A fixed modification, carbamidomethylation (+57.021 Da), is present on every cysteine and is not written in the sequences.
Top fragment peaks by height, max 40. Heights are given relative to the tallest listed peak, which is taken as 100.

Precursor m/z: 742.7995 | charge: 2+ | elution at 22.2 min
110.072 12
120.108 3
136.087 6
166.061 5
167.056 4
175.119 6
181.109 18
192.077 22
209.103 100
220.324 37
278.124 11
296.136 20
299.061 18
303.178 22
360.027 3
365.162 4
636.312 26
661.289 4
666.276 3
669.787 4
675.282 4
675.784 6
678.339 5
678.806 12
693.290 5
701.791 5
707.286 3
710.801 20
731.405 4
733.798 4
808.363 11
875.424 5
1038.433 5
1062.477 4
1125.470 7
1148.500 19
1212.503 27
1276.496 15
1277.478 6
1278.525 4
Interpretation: AHSSM[Oxidation]M[Oxidation]GDGFEQR
Estimated probability: 0.99
Could also be: none in contention
PTMs: oxidation on M5 and oxidation on M6
Formula: C58H89N19O23S2
Calculated mass: 1483.5820 Da
Error: +1.6 ppm
Intensity explained: 64%
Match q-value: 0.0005
Source protein: Phosphoglycerate kinase (Pgk, Q01604)
Position in protein: 170-182
Protein's organism: Drosophila melanogaster
Assigned peaks: 110.07 (imm H) | 175.12 (y1) | 181.11 (a2) | 209.10 (b2) | 278.12 (b3-H2O) | 296.14 (b3) | 303.18 (y2) | 365.16 (b4-H2O) | 636.31 (y5) | 675.28 (y12-CH4SO²⁺) | 675.78 (y12-CH4SO²⁺ iso1) | 707.29 (y12²⁺) | 710.80 (p-CH4SO²⁺) | 733.80 (p-H2O²⁺) | 808.36 (y7) | 1038.43 (y9-CH4SO) | 1125.47 (y10-CH4SO) | 1212.50 (y11-CH4SO) | 1276.50 (y11)

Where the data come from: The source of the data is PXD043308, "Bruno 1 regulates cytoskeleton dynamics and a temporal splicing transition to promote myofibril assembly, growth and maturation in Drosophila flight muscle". The sample was sourced from Drosophila melanogaster. Recorded for this sample: material: flight muscle. Protein digestion was performed with trypsin. Tandem mass spectra were obtained on Q Exactive HF by means of HCD fragmentation.